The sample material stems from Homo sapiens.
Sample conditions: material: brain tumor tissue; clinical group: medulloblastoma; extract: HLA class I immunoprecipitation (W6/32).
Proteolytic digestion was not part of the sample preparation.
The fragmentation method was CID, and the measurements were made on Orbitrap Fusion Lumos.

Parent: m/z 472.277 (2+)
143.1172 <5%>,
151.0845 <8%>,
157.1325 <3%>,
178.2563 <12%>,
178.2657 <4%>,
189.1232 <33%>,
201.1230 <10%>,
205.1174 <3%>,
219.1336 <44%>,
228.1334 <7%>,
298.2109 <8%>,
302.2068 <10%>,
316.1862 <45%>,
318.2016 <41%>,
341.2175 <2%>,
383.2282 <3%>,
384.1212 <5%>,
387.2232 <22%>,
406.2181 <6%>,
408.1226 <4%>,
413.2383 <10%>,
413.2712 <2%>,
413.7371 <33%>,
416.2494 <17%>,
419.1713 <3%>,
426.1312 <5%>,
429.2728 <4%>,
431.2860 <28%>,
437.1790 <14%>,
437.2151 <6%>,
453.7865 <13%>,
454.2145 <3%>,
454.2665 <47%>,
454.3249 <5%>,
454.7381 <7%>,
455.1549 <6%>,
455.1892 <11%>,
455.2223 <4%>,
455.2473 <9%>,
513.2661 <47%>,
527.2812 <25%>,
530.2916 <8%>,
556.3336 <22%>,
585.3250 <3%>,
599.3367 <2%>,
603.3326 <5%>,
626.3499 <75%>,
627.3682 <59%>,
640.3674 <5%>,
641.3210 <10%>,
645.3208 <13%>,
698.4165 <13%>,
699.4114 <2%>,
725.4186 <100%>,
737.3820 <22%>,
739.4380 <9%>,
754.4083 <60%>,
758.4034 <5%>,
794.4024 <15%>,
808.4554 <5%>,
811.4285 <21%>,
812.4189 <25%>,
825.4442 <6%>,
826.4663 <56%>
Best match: VQIGDIVTV
Confidence in the match: high
Could also be: none
Molecular formula: C42H74N10O14 | Matched intensity: 38% | Bonds covered: 6 of 8 | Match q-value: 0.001 | Source protein: Small ribosomal subunit protein uS17 (RPS11, P62280) | Organism: Homo sapiens | Neutral mass: 942.539 Da | Order not fixed by the main ion series: V1-Q2, G4-D5
Matched peaks:
201.1230  y2-H2O+
219.1336  y2+
228.1334  b2+
318.2016  y3+
341.2175  b3+
413.2712  y4-H2O+
431.2860  y4+
513.2661  b5+
585.3250  y6-H2O+
603.3326  y6+
626.3499  b6+
725.4186  b7+
808.4554  b8-H2O+
826.4663  b8+
Apparently also in the isolation window: ALLDNNIGL, charge 2, m/z 471.77; its peaks: y2+ 189.1232, b3+ 298.2109, y3+ 302.2068, b4+ 413.2383, y4+ 416.2494, b5+ 527.2812, y5+ 530.2916, b6+ 641.3210, y6+ 645.3208, b7+ 754.4083, y7+ 758.4034, b8+ 811.4285